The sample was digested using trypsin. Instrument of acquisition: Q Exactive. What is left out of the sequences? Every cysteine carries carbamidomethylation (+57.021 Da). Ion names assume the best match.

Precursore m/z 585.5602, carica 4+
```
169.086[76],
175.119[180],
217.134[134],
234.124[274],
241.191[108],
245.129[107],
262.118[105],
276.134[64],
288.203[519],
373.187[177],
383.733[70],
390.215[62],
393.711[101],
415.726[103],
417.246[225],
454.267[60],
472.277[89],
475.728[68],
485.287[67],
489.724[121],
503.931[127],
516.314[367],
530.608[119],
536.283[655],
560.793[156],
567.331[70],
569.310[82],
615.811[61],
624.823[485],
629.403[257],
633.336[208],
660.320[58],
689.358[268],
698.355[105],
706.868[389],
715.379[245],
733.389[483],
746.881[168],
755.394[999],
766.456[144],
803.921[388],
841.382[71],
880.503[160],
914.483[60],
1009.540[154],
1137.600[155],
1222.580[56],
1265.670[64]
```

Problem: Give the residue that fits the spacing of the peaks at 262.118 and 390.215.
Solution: The spacing of 128.097 matches lysine (K), whose residue mass is 128.095.

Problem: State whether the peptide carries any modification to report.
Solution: No modifications to list.

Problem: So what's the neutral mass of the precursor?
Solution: 2338.212 Da. Working: subtract the proton mass 1.00728 from the m/z, then multiply by 4.

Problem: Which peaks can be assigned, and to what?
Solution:
755.394  y12²⁺
536.283  y13³⁺
288.203  y2
624.823  y10-NH3²⁺
733.389  b6
706.868  y11²⁺
803.921  y13²⁺
516.314  y4
234.124  a2
629.403  y5
715.379  b6-H2O
417.246  y3
633.336  y10²⁺
175.119  y1
373.187  b3-NH3
746.881  y12-NH3²⁺
880.503  y7
560.793  y9-NH3²⁺
1137.600  y9
1009.540  y8
766.456  y6
217.134  internal PF-CO
503.931  y12³⁺
245.129  internal PF
262.118  b2
698.355  y11-NH3²⁺
415.726  b7²⁺
472.277  internal KIET
569.310  y9²⁺
383.733  y6²⁺
485.287  b4-H2O
276.134  internal FQ
1265.670  y10
390.215  b3

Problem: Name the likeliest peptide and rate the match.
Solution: NFKIETPPFQQENHLVEIR
Conf.: 99%
Lower-ranked matches: none in contention